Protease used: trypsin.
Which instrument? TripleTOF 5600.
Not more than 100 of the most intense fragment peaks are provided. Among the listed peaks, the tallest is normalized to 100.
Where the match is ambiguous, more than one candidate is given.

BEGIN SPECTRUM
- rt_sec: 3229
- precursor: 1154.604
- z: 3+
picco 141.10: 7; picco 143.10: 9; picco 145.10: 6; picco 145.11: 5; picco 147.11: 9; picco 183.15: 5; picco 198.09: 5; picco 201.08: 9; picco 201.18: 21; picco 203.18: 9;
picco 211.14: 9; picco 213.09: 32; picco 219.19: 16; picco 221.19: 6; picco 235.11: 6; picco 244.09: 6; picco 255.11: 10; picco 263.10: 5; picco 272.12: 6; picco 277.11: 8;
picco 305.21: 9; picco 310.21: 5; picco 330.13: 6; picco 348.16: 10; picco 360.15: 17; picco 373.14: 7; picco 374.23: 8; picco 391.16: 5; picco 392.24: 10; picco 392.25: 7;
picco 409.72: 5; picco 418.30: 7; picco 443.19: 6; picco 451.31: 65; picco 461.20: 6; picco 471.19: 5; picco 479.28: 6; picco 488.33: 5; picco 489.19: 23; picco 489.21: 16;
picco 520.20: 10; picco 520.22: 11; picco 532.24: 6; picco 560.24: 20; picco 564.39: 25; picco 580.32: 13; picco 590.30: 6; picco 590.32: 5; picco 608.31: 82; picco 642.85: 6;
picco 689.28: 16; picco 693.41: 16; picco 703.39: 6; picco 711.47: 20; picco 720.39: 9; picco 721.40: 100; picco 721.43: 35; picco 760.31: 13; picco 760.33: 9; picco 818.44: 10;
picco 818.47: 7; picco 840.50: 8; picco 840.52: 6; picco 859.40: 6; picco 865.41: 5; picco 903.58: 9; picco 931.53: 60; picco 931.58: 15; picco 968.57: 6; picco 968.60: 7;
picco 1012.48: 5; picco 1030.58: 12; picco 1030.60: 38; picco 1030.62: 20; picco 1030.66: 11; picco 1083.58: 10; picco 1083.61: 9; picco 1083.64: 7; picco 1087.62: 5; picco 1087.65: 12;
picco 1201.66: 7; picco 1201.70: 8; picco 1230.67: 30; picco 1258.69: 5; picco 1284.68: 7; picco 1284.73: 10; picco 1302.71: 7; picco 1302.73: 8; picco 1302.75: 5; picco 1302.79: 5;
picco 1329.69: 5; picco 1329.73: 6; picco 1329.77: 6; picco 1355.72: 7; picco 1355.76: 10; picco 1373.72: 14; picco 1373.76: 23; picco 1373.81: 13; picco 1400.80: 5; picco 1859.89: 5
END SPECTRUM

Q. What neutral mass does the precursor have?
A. The m/z less the proton mass (1.00728), all multiplied by 3, is 3460.790 Da.

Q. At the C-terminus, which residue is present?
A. Lysine, K.

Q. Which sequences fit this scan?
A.
* [iTRAQ8plex]-SSELPLVGNTAPDFEAEAVFDQEFIK[iTRAQ8plex] (99%)

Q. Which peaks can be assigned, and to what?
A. {"internal LP-CO": 183.15, "internal LP": 211.14, "internal PD": 213.09, "internal DF-CO": 235.11, "internal DF": 263.10, "internal AEA": 272.12, "cleaved tag": 305.21, "internal PLV": 310.21, "internal FEA": 348.16, "internal PDF": 360.15, "internal DQE": 373.14, "internal FDQ": 391.16, "y1": 451.31, "b2": 479.28, "internal PDFE": 489.19, "internal PDFEA": 560.24, "a3": 580.32, "b3-H2O": 590.32, "b3": 608.31, "a4": 693.41, "b4-H2O": 703.39, "y3": 711.47, "b4": 721.40, "b5": 818.47, "y4": 840.52, "b6": 931.53, "y5": 968.57, "b7": 1030.60, "y6": 1083.61, "b8": 1087.62, "b9": 1201.66, "y7": 1230.67, "b10-H2O": 1284.73, "b10": 1302.73, "y8": 1329.73, "b11-H2O": 1355.76, "b11": 1373.76}

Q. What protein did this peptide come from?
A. thioredoxin-dependent peroxiredoxin (Ahy_A02g005667, A0A445E7Y2), residues 71 to 96; it is shared, with other genes numbering 2.